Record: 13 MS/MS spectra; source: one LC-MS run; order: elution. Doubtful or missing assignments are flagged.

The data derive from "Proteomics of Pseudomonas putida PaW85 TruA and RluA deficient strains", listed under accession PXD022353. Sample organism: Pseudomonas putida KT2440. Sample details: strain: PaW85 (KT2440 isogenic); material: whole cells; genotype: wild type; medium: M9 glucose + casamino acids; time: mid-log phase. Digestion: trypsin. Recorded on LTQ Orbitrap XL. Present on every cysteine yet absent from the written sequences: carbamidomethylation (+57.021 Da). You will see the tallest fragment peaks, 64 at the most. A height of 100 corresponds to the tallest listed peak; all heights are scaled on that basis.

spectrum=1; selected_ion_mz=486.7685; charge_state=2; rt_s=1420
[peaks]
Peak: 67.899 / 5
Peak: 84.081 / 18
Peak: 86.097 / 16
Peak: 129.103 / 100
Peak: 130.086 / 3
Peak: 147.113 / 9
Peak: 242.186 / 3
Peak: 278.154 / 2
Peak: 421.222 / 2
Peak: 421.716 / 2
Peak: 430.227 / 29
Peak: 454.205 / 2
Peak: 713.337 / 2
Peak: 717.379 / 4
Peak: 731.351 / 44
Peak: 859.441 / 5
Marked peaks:
- 147.113: y1 +K
- 278.154: y2 +M
- 731.351: y7
- 859.441: y8 +K
- 430.227: y8++
- 242.186: b2 +IK
- 129.103: y1-H2O
- 130.086: y1-NH3
- 713.337: y7-H2O
- 421.222: y8-H2O++
- 421.716: y8-NH3++
- 84.081: immonium K-NH3
- 86.097: immonium L/I
Rank 1: IKGSHTAMK (99%)
Cleavages seen: 4 of 8; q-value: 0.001; Protein: Electron transfer flavoprotein-ubiquinone oxidoreductase (PP_4203, Q88F95)

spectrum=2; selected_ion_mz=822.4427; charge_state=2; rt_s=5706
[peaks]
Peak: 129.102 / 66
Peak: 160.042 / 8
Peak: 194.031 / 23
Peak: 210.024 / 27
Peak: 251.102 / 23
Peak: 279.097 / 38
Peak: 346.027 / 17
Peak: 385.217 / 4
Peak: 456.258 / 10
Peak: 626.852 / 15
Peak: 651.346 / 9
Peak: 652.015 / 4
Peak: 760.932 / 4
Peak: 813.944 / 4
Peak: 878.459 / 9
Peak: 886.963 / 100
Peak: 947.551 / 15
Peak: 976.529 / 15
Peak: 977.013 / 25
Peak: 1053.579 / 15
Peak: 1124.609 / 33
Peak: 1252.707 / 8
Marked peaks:
- 385.217: y3 +HTK
- 456.258: y4 +A
- 1053.579: y10
- 1124.609: y11 +A
- 1252.707: y12 +K
- 626.852: y12++
- 279.097: b2 +DY
- 129.102: y1-H2O
- 251.102: a2
- 813.944: prec-NH3++
Rank 1: DYLKADNAAIIAHTK (65%) / DYIKADNAAIIAHTK (20%)

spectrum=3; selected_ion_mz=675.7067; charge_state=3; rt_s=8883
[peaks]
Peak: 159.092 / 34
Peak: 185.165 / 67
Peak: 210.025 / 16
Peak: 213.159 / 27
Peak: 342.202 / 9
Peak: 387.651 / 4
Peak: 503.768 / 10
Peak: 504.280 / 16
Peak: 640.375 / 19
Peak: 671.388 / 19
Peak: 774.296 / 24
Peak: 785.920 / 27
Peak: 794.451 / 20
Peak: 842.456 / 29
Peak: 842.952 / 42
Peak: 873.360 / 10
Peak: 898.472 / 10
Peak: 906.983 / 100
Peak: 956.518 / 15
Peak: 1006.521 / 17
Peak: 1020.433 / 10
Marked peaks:
- 671.388: y13++
- 785.920: y15++ +ND
- 842.456: y16++ +L
- 906.983: y17++ +E
- 956.518: y18++ +V
- 213.159: b2 +IV
- 342.202: b3 +E
- 898.472: y17-NH3++
- 185.165: a2
- 842.952: y16++ isotope
Rank 1: IVELNDGGVGRDAAELLRK (90%)
Cleavages seen: 5 of 18; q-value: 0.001; Protein: Alkyl hydroperoxide reductase C (ahpC, Q88K52)

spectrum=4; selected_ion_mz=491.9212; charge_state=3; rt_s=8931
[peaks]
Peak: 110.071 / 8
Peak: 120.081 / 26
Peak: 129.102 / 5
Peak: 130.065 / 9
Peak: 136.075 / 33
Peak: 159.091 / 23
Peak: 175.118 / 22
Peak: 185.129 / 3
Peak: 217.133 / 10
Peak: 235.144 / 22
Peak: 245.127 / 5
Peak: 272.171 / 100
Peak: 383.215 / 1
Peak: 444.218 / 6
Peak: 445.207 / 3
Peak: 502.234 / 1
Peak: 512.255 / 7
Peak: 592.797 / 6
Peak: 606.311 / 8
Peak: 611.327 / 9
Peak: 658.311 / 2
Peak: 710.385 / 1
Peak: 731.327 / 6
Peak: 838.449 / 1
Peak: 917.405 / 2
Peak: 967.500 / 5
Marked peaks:
- 175.118: y1 +R
- 383.215: y3 +AH
- 512.255: y4 +E
- 611.327: y5 +V
- 710.385: y6 +V
- 838.449: y7 +Q
- 967.500: y8 +E
- 606.311: y10++ +PF
- 245.127: b2-H2O
- 235.144: a2
- 110.071: immonium H
- 120.081: immonium F
- 136.075: immonium Y
Rank 1: VYPFEQVVEAHR (99%)
Cleavages seen: 8 of 11; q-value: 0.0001; Protein: Alcohol dehydrogenase, zinc-containing (PP_2827, Q88J22)

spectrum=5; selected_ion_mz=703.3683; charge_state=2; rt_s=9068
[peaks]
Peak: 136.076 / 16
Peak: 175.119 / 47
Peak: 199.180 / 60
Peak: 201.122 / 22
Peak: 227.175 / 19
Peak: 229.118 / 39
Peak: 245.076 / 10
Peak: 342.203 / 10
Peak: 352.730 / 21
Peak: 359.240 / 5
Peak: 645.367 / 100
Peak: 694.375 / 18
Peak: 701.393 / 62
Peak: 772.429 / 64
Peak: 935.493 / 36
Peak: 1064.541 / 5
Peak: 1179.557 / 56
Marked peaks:
- 175.119: y1 +R
- 359.240: y3 +LA
- 701.393: y7
- 772.429: y8 +A
- 935.493: y9 +Y
- 1064.541: y10 +E
- 1179.557: y11 +D
- 227.175: b2 +LL
- 342.203: b3 +D
- 199.180: a2
- 201.122: internal-LD-CO
- 229.118: internal-LD
- 245.076: internal-DE
- 136.076: immonium Y
Rank 1: LLDEYAGAVDLAR (99%)
Cleavages seen: 7 of 12; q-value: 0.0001; Protein: DNA repair protein RecN (recN, Q88DU0)

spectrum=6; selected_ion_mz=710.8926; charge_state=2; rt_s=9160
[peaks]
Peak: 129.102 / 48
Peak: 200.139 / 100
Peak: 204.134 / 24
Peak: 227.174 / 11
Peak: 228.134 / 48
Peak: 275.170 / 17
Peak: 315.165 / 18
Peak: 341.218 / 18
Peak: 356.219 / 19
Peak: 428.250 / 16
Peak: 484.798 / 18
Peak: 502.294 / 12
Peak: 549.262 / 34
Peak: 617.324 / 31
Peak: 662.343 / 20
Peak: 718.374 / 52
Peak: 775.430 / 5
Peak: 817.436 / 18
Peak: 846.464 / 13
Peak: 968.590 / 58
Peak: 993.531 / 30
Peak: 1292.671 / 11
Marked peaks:
- 204.134: y2 +GK
- 549.262: y7
- 662.343: y8 +L
- 775.430: y9 +L
- 846.464: y10 +A
- 993.531: y11 +F
- 1292.671: y14 +GEI
- 315.165: b3 +KGE
- 428.250: b4 +I
- 129.102: y1-H2O
- 228.134: internal-LGG
- 341.218: internal-LLGG
Rank 1: KGEIFALLGGSGSGK (99%)
Cleavages seen: 8 of 14; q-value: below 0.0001; Protein: Spermidine/putrescine import ATP-binding protein PotA (spuF, Q88CK1)

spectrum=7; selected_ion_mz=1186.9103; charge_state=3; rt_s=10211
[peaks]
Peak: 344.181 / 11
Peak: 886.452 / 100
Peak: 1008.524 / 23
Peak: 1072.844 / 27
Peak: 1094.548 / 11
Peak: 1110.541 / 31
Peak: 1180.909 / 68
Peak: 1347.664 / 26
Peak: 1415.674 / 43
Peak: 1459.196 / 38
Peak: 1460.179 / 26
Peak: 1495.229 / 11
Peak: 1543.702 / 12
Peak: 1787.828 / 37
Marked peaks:
- 886.452: y16++
- 1415.674: y25++
- 1459.196: y26++ +S
- 344.181: b3 +TEI
- 1094.548: b10
- 1543.702: b14
- 1787.828: b16 +MI
- 1180.909: prec-H2O+++
Rank 1: TEILNASHDLNYGDMIPEEERVVTISHGGYAK (60%)

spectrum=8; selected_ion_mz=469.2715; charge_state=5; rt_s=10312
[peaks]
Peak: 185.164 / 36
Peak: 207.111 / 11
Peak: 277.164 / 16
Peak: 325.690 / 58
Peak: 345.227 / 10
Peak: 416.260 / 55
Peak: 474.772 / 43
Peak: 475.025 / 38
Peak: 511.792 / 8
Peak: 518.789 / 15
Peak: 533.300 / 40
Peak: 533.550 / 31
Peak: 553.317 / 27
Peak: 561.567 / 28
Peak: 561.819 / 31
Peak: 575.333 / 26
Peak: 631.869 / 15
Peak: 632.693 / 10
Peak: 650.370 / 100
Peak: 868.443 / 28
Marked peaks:
- 345.227: y3 +GLR
- 416.260: y4 +A
- 553.317: y5 +H
- 277.164: y5++
- 650.370: y6 +P
- 325.690: y6++
- 868.443: y8 +SM
- 632.693: y17+++
- 185.164: a2
Rank 1: VLSFHQGRLPLLISMPHAGLR (90%)
Cleavages seen: 6 of 20; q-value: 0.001

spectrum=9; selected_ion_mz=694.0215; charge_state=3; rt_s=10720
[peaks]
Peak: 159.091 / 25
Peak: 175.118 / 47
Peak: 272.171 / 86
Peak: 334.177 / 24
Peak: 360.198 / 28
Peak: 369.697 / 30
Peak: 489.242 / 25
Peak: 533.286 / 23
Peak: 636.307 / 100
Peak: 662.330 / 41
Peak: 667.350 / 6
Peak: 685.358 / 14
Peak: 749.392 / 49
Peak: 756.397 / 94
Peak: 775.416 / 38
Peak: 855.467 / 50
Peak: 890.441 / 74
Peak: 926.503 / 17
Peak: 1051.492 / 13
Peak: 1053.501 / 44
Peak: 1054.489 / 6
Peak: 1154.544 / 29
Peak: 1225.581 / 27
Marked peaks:
- 175.118: y1 +R
- 533.286: y4 +QMV
- 662.330: y5 +E
- 775.416: y6 +I
- 890.441: y7 +D
- 1053.501: y8 +Y
- 1154.544: y9 +T
- 1225.581: y10 +A
- 685.358: b6
- 756.397: b7 +A
- 855.467: b8 +V
- 926.503: b9 +A
- 667.350: b6-H2O
- 334.177: b6-H2O++
- 369.697: b7-H2O++
Rank 1: RLADQTAVATYDIEQMVR (99%)
Cleavages seen: 10 of 17; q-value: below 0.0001; Protein: Methyl-accepting chemotaxis transducer (PP_1488, Q88MT0)

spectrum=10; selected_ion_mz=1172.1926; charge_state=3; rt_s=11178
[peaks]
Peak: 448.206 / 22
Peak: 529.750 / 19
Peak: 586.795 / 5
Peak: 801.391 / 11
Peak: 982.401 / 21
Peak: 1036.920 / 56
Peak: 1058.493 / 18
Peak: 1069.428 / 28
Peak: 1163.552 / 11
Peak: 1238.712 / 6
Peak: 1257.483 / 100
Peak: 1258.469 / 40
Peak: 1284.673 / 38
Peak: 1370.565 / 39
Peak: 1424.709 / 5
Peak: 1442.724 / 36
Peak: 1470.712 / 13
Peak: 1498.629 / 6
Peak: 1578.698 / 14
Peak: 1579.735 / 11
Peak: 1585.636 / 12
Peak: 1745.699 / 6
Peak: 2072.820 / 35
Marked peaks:
- 448.206: y4
- 982.401: y8
- 1069.428: y9 +S
- 1257.483: y11 +GM
- 1370.565: y12 +L
- 1498.629: y14 +GA
- 1585.636: y15 +S
- 1745.699: y16 +C
- 2072.820: y19 +PTE
- 1036.920: y19++
- 801.391: b8
- 1058.493: b10 +EQ
- 529.750: b10++
- 1284.673: b12 +LL
- 1442.724: b14 +GT
- 1424.709: b14-H2O
Rank 1: AGMNKAEVEQLLGTPTECSGALGMSSCTWGDEK (90%)
Cleavages seen: 12 of 32; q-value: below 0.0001; Protein: Outer membrane protein assembly factor BamE domain-containing protein (PP_5038, Q88CZ1)

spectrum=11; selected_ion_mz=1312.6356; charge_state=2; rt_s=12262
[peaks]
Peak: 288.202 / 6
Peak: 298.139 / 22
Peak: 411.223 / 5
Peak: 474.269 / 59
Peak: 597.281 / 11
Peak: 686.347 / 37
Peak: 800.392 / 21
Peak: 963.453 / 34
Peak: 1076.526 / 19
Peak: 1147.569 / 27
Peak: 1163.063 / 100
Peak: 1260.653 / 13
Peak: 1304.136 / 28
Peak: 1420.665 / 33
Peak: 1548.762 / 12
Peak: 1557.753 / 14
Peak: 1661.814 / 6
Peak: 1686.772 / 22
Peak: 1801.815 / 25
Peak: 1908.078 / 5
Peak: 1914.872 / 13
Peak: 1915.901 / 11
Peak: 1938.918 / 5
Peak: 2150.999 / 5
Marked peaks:
- 288.202: y2 +LR
- 474.269: y4 +GE
- 686.347: y6 +PD
- 800.392: y7 +N
- 963.453: y8 +Y
- 1076.526: y9 +I
- 1147.569: y10 +A
- 1260.653: y11 +L
- 1420.665: y12 +C
- 1557.753: y13 +H
- 1686.772: y14 +E
- 1801.815: y15 +D
- 1914.872: y16 +L
- 1163.063: y20++
- 597.281: b6
- 1548.762: b14
- 1661.814: b15 +I
- 1938.918: b17 +YN
- 2150.999: b19 +PD
- 1304.136: prec-NH3++
- 298.139: internal-PAE
- 411.223: internal-LPAE
Rank 1: DALPAEILDEHCLAIYNPDGELR (99%)
Cleavages seen: 15 of 22; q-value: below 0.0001; Protein: Cofactor of beta-methylthiolation of ribosomal protein S12 (ycaO, Q88GU7)

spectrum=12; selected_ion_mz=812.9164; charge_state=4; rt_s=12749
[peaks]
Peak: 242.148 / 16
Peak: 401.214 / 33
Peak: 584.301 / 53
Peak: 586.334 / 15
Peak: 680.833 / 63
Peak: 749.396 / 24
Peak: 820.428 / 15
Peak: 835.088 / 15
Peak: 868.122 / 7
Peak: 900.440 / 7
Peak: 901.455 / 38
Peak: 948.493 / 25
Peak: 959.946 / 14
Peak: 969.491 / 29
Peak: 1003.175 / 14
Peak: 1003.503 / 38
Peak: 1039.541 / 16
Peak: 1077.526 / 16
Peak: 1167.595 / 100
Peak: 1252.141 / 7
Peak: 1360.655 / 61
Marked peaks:
- 401.214: y3 +PER
- 586.334: y5 +GK
- 749.396: y6 +Y
- 820.428: y7 +A
- 1077.526: y9 +EQ
- 1360.655: y11 +PW
- 680.833: y11++
- 959.946: y16++
- 901.455: y23+++
- 969.491: y25+++ +GF
- 1003.175: y26+++ +T
- 242.148: b3 +AGL
- 948.493: b10
- 1003.503: y26+++ isotope
Rank 1: AGLTGFTVSNLRIPGFEQPWEQAYGKPER (90%)
Cleavages seen: 11 of 28; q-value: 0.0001; Protein: Phosphoribosylformylglycinamidine synthase (purL, Q88P16)

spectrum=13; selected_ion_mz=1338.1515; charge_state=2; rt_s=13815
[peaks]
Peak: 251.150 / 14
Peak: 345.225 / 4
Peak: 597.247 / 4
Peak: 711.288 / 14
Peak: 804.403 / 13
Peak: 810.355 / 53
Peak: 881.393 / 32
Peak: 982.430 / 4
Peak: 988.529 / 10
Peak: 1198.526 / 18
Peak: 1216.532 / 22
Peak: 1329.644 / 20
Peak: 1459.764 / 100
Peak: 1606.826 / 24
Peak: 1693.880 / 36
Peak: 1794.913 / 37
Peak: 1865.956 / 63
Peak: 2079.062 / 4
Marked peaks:
- 345.225: y3 +GIR
- 804.403: y7
- 988.529: y9 +AL
- 1459.764: y13
- 1606.826: y14 +F
- 1693.880: y15 +S
- 1794.913: y16 +T
- 1865.956: y17 +A
- 2079.062: y19 +NV
- 251.150: b2 +IH
- 597.247: b5 +DCA
- 711.288: b6 +N
- 810.355: b7 +V
- 881.393: b8 +A
- 982.430: b9 +T
- 1216.532: b11 +SF
- 1198.526: b11-H2O
- 1329.644: prec-NH3++
Rank 1: IHDCANVATSFPNFLALCAEVGIR (90%)
Cleavages seen: 11 of 23; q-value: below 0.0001; Protein: 3-phosphoshikimate 1-carboxyvinyltransferase (aroA, Q88M05)